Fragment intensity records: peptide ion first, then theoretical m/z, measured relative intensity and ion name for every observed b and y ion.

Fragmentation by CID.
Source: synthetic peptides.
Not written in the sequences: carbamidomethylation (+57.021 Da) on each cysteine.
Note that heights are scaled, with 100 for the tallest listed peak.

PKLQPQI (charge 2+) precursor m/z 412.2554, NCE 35
132.102 3 y1
226.155 19 b2
260.160 2 y2
282.679 2 b5^2+
339.239 7 b3
346.708 48 b6^2+
357.213 100 y3
467.298 58 b4
485.272 3 y4
564.350 3 b5
598.356 4 y5
692.409 12 b6
726.451 2 y6

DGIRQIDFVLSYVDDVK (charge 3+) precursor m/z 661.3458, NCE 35
246.181 5 y2
361.208 5 y3
369.687 2 y6^2+
399.709 2 b7^2+
413.203 2 y7^2+
442.241 2 b4
469.745 19 y8^2+
473.243 20 b8^2+
476.235 19 y4
519.279 4 y9^2+
522.777 56 b9^2+
570.299 9 b5
575.304 47 y5
579.319 83 b10^2+
592.814 3 y10^2+
622.835 62 b11^2+
683.383 4 b6
704.367 9 b12^2+
738.367 59 y6
753.901 22 b13^2+
798.410 7 b7
811.415 13 b14^2+
825.399 100 y7
848.949 2 y14^2+
868.928 12 b15^2+
918.462 33 b16^2+
938.483 49 y8
945.479 20 b8
1037.551 4 y9
1044.547 36 b9
1157.631 3 b10

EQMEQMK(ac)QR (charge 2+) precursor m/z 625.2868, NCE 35
258.108 13 b2
302.665 4 y4^2+
303.178 52 y2
366.695 3 y5^2+
389.149 27 b3
431.216 9 y6^2+
473.283 86 y3
474.202 16 b7^2+
496.736 42 y7^2+
518.192 13 b4
538.231 17 b8^2+
560.766 10 y8^2+
604.324 100 y4
646.250 5 b5
732.382 66 y5
777.291 12 b6
861.425 38 y6
947.396 12 b7
992.465 33 y7
1075.455 9 b8
1120.524 3 y8

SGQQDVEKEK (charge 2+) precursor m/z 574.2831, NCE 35
273.119 30 b3
276.155 39 y2
401.178 22 b4
404.250 100 y3
438.227 4 y7^2+
501.230 9 b9^2+
516.205 70 b5
530.767 13 y9^2+
533.293 52 y4
615.273 30 b6
632.361 83 y5
744.316 35 b7
747.388 78 y6
872.411 9 b8
875.447 35 y7
1001.453 22 b9
1003.505 48 y8

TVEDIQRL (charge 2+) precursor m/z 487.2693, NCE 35
201.123 33 b2
288.203 12 y2
330.166 6 b3
387.211 7 y6^2+
416.262 19 y3
421.722 29 b7^2+
436.745 2 y7^2+
445.193 5 b4
529.346 7 y4
558.277 7 b5
644.373 19 y5
686.336 4 b6
773.415 100 y6
842.437 3 b7

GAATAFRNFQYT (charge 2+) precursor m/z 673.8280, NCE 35
283.129 17 y2
301.151 1 b4
372.188 3 b5
411.187 5 y3
468.738 2 b9^2+
519.256 5 b6
523.756 9 y8^2+
532.767 18 b10^2+
558.256 4 y4
574.280 4 y9^2+
609.799 4 y10^2+
614.299 100 b11^2+
645.317 2 y11^2+
789.400 4 b8
828.400 6 y6
936.469 16 b9
975.468 13 y7
1046.505 4 y8
1064.527 52 b10
1227.591 2 b11

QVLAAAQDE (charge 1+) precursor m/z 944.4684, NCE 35
263.087 3 y2
341.218 7 b3
391.146 7 y3
462.183 22 y4
483.293 38 b5
533.220 39 y5
554.330 50 b6
604.257 51 y6
682.388 59 b7
717.341 100 y7
797.415 54 b8
816.410 4 y8

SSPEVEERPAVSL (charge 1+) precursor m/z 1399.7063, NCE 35
486.292 7 y5
500.235 2 b5
629.278 2 b6
642.393 43 y6
758.320 3 b7
771.436 100 y7
900.479 6 y8
914.421 58 b8
999.547 93 y9
1082.511 7 b10
1128.589 4 y10
1181.580 18 b11
1225.642 33 y11
1268.612 27 b12
1312.674 5 y12